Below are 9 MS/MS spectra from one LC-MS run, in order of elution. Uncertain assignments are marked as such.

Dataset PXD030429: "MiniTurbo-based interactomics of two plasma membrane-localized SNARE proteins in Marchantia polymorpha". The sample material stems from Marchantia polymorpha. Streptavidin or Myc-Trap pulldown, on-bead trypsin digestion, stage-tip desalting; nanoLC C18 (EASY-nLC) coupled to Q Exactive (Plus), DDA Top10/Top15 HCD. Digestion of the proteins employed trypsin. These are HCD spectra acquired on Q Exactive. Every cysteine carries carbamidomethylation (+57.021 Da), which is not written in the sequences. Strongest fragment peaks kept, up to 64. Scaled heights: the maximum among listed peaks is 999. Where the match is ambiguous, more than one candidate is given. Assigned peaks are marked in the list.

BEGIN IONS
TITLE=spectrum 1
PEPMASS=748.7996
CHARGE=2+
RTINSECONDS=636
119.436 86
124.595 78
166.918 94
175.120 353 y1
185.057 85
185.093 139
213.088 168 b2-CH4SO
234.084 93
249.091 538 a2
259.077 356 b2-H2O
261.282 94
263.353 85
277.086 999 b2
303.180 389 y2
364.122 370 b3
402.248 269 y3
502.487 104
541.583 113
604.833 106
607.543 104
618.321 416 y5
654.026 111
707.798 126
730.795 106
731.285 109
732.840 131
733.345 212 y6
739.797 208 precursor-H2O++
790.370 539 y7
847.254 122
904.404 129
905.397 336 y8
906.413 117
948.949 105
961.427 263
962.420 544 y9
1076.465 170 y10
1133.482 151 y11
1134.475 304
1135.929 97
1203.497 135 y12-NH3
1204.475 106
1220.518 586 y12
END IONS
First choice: M[+15.9949]ESGNGN[+0.9840]GDSEVQR
Match probability: 95%
Alternatives: none
Elemental formula: C55H89N19O28S | Precursor error: +0.1 ppm | Order not fixed by the main ion series: M1-E2, S10-E11

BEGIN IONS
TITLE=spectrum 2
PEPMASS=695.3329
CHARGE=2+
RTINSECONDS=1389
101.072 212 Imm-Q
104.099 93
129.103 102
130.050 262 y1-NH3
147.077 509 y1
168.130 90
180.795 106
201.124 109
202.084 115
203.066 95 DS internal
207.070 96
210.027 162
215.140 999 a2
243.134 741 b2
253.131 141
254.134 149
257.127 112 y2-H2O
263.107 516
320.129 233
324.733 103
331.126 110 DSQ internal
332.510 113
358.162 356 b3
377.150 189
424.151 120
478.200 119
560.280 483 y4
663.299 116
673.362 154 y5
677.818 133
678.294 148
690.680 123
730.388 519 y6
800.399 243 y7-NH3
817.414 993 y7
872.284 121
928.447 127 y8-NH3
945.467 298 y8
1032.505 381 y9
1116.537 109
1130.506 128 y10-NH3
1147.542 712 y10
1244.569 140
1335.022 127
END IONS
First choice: IEDSQSGIREQQ
Match probability: 99%
Alternatives: none
Elemental formula: C55H92N18O24 | Precursor error: -1.4 ppm | Specificity: one end was not made by the enzyme | Order not fixed by the main ion series: I1-E2, R9-Q11

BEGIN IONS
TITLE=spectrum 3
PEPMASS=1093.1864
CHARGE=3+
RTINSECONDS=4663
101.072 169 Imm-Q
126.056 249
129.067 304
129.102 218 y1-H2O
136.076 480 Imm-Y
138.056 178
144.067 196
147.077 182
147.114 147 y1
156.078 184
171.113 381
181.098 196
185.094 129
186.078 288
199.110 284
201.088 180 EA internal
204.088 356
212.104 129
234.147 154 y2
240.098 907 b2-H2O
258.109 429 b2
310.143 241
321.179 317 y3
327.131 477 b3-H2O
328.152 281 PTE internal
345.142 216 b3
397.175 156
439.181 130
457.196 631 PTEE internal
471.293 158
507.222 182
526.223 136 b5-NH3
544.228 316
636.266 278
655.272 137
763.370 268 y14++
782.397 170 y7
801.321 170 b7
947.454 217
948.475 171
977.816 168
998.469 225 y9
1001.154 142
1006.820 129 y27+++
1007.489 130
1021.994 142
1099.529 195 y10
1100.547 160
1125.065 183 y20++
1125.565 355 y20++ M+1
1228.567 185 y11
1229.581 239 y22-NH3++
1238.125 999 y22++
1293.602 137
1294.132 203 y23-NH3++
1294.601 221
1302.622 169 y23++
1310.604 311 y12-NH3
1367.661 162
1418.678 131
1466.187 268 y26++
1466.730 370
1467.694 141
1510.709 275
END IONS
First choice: EQSPTEEPEPLERDLPTVETSEAYNISSK as its M+2 isotope
Match probability: 90%
Alternatives: none
Elemental formula: C139H219N35O56 | Order not fixed by the main ion series: E1-Q2, P4-E6, P8-E9, P10-L15, P16-V18, S21-E22, A23-I26

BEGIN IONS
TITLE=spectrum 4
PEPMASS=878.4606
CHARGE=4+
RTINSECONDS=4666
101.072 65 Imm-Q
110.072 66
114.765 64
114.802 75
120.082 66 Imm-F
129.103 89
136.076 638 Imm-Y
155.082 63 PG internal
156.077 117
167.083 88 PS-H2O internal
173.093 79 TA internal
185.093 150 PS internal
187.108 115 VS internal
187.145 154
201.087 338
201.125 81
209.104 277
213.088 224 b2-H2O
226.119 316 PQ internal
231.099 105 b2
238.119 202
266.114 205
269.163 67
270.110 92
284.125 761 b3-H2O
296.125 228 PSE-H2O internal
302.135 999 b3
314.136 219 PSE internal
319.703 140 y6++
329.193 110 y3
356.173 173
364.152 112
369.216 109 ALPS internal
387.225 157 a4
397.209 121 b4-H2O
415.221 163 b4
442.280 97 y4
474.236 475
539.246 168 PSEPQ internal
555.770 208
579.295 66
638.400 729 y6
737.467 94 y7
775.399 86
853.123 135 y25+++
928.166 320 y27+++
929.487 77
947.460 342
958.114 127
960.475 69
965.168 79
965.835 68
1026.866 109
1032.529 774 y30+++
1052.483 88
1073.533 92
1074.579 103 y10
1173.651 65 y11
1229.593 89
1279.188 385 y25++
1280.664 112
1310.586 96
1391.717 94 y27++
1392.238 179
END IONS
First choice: ETALPSEPQPAGQAGSRPGFKTEVSSYVPVLPGR as its M+1 isotope
Match probability: 90%
Alternatives: none
Elemental formula: C155H245N43O50 | Order not fixed by the main ion series: E1-T2, P5-E7, P8-Q9, P10-E23, S25-Y27, P29-V30, P32-R34

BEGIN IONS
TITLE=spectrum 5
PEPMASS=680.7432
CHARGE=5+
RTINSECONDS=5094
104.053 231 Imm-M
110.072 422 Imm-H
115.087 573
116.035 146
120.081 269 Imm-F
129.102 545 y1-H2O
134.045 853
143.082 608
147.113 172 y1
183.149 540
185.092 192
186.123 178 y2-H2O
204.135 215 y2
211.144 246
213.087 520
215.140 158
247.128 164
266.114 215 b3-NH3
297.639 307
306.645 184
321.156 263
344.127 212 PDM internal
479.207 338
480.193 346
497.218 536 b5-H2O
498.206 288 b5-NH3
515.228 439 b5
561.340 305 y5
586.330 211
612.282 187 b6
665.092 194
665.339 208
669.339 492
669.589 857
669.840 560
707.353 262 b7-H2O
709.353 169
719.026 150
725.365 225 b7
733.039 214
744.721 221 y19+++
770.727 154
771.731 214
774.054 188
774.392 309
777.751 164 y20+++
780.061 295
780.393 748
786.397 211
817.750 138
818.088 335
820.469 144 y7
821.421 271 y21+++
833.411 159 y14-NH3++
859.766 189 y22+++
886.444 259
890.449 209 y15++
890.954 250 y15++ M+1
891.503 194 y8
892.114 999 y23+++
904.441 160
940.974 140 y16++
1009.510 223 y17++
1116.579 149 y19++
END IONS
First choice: QGPMTPLPDMVTIHTPKEEEEFAMKPFIGK as its M+1 isotope
Match probability: 99%
Alternatives: none
Elemental formula: C153H240N36O45S3 | Order not fixed by the main ion series: Q1-T5, T12-I13, P16-F22, M24-K25, P26-I28

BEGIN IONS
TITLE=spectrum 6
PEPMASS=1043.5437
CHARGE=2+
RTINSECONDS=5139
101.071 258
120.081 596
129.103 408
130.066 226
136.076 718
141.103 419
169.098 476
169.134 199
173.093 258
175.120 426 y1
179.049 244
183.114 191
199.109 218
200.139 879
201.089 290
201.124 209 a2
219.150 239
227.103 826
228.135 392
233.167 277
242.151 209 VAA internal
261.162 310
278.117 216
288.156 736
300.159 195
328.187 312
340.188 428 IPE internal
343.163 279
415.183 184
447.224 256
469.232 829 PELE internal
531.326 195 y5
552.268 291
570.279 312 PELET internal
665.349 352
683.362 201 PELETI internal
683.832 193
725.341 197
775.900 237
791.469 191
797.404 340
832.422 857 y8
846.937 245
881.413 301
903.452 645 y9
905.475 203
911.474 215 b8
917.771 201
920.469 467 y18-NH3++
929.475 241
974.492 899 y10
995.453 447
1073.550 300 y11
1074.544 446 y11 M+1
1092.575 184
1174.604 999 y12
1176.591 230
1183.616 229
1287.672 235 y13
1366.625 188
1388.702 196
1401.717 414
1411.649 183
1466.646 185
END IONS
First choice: N[+0.9840]IPELETITVAAGEDTAIAR as its M+1 isotope
Match probability: 45%
Alternatives: NIPELETITVAAGEDTAIAR as its M+2 isotope (45%)

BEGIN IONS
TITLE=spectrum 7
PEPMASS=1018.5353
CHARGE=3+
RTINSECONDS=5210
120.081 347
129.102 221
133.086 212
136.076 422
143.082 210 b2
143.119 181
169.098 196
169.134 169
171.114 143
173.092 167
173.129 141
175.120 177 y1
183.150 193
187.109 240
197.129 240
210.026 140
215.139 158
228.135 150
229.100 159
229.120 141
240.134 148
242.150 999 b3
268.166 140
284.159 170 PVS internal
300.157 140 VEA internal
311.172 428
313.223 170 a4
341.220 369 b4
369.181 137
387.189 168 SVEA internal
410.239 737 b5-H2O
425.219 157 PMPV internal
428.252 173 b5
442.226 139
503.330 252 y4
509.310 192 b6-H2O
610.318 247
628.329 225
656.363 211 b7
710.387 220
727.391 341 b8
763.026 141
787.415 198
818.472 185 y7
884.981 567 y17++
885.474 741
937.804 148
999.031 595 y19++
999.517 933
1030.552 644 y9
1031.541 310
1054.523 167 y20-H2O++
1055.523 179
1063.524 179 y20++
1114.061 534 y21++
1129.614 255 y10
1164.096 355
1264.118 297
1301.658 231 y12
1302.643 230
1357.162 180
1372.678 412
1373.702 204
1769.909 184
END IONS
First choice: AAVVSVEAVTEPMPVSLAGDVPDVTDKVTR as its M+1 isotope
Match probability: 99%
Alternatives: none
Elemental formula: C132H222N34O46S | Order not fixed by the main ion series: V6-E7, P12-M13, P14-A18, G19-D20, P22-D23, V24-D26, K27-T29

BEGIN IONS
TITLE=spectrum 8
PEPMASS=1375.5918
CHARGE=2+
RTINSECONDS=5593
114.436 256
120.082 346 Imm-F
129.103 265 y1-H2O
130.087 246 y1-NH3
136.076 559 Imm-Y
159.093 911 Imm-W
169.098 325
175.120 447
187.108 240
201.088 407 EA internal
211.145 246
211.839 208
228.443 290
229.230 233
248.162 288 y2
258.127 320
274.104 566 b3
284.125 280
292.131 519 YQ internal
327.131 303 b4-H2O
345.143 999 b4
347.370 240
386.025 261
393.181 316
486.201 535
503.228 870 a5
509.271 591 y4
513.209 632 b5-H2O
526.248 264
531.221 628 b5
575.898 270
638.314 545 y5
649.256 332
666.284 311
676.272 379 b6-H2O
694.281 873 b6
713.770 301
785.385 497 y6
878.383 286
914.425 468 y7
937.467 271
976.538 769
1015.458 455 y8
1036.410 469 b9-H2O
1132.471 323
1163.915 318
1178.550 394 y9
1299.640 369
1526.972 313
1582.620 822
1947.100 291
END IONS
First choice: SGEAWYQTMISDSDYTEFENFTK as its M+1 isotope
Match probability: 99%
Alternatives: none
Elemental formula: C122H169N27O44S | Order not fixed by the main ion series: S1-E3, Q7-D14, N20-F21, T22-K23

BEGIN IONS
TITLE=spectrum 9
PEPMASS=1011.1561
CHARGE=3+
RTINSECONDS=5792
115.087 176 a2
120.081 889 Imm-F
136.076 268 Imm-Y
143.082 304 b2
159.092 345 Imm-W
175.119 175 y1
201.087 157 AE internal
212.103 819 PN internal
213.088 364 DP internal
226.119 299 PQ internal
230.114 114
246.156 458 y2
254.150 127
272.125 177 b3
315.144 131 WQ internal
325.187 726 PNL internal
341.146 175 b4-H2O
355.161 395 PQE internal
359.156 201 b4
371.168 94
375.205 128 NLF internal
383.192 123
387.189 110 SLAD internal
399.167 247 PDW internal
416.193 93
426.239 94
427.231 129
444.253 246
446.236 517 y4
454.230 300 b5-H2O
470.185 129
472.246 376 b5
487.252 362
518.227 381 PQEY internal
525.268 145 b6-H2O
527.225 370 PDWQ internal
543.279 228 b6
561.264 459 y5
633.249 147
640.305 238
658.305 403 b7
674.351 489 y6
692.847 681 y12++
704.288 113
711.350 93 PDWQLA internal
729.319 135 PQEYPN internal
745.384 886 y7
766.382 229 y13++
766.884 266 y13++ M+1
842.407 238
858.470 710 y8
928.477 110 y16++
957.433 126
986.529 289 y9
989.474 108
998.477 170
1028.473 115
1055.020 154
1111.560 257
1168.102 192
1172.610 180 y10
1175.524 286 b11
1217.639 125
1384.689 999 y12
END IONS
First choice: AAESLADPQEYPNLFPDWQLALDAEAR as its M+1 isotope
Match probability: 99%
Alternatives: none
Elemental formula: C136H200N34O45 | Order not fixed by the main ion series: P8-Y11, P12-L14, P16-D17, A24-E25